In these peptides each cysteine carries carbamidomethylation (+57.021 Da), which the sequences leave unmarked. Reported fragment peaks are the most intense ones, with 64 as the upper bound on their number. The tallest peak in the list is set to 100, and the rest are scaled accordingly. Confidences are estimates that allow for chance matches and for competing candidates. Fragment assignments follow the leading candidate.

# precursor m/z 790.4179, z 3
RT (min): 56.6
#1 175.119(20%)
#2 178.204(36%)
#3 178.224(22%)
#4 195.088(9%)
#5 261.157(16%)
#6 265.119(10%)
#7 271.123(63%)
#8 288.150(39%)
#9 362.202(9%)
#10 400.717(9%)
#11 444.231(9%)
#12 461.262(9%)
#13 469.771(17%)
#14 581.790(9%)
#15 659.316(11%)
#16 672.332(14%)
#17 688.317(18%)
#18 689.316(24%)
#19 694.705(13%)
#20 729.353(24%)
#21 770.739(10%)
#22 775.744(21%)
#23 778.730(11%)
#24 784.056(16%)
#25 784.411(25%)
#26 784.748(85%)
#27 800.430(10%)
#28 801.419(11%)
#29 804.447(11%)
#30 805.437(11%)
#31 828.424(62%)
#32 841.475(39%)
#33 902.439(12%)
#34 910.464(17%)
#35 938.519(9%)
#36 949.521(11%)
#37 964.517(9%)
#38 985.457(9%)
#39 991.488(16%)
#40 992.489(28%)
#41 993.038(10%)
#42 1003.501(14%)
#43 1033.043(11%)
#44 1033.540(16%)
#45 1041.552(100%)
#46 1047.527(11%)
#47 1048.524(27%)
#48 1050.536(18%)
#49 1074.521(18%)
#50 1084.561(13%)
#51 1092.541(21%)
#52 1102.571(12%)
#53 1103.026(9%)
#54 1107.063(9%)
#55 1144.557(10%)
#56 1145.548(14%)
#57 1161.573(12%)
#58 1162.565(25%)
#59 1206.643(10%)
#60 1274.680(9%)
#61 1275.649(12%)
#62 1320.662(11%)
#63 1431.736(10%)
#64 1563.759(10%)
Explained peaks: 175.12 [y1+], 938.52 [y8+], 469.77 [y8++], 841.48 [y15++], 949.52 [y17++], 993.04 [y18++], 1041.55 [y19++], 694.71 [y19+++], 288.15 [b2+], 688.32 [b6+], 902.44 [b8+], 1003.50 [b9+], 1102.57 [b10+], 1431.74 [b13+], 1048.52 [b19++], 461.26 [y8-NH3++], 1050.54 [y9-NH3+], 1033.04 [y19-NH3++], 271.12 [b2-NH3+], 1084.56 [b10-H2O+], 784.41 [parent-H2O+++], 784.75 [parent-NH3+++], 195.09 [internal-HG], 1033.54 [y19-NH3++ M+1]
Suggested sequence: MRPSTDTITVTVENSHGLRVR
Posterior probability: 0.99
Mods: none
Explained intensity: 49%
Backbone bonds with an ion: 10 of 20
Apparently also in the isolation window: LRTEGDGVYTLNNEKQWTNK, charge 3, m/z 789.40; its peaks: 261.16 [y2+], 362.20 [y3+], 672.33 [b6+], 729.35 [b7+], 804.45 [y6+], 828.42 [b8+], 991.49 [b9+], 1047.53 [y8+], 1092.54 [b10+], 1161.57 [y9+]

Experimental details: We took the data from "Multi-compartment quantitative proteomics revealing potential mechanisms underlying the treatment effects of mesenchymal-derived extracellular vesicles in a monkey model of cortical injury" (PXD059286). Organism of origin: Macaca mulatta. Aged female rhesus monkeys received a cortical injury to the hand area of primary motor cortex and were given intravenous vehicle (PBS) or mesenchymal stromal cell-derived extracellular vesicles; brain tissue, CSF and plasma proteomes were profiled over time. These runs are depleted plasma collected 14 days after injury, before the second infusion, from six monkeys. Sample details: material: depleted plasma; health: cortical injury of primary motor cortex; time: 14 days after injury (before second infusion). The peptides come from proteins digested with trypsin. Measured on Orbitrap Fusion Lumos (HCD).